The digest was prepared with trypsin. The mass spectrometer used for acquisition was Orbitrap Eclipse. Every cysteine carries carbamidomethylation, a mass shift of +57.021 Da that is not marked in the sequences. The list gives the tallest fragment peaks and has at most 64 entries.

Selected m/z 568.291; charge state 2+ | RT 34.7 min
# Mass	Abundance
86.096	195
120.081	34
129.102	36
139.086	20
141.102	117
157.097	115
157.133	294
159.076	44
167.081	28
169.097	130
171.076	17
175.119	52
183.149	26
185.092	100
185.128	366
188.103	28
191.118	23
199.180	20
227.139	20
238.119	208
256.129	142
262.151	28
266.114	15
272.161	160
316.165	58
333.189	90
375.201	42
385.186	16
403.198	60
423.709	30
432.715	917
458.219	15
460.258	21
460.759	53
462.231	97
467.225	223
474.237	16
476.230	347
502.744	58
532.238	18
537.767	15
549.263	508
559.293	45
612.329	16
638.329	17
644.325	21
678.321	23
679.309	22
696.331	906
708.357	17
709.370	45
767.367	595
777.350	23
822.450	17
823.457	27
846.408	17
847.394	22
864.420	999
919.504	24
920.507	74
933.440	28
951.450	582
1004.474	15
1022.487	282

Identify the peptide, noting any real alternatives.
IASPAFSEASR
Reliability: 0.99

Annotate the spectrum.
86.096 -> imm. L/I; 120.081 -> imm. F; 141.102 -> internal PA-CO; 157.097 -> internal SP-CO; 157.133 -> a2+; 159.076 -> internal AS; 167.081 -> internal SP-H2O; 169.097 -> internal PA; 175.119 -> y1+; 185.092 -> internal SP; 185.128 -> b2+; 238.119 -> internal ASP-H2O; 256.129 -> internal ASP; 262.151 -> y2+; 272.161 -> b3+; 316.165 -> y3-NH3+; 333.189 -> y3+; 403.198 -> internal SPAF; 423.709 -> y8-H2O++; 432.715 -> y8++; 462.231 -> y4+; 467.225 -> y9-H2O++; 476.230 -> y9++; 502.744 -> y10-H2O++; 532.238 -> y5-NH3+; 549.263 -> y5+; 678.321 -> y6-H2O+; 679.309 -> y6-NH3+; 696.331 -> y6+; 767.367 -> y7+; 846.408 -> y8-H2O+; 847.394 -> y8-NH3+; 864.420 -> y8+; 933.440 -> y9-H2O+; 951.450 -> y9+; 1004.474 -> y10-H2O+; 1022.487 -> y10+

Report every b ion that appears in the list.
b2 and b3.

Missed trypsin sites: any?
No, none.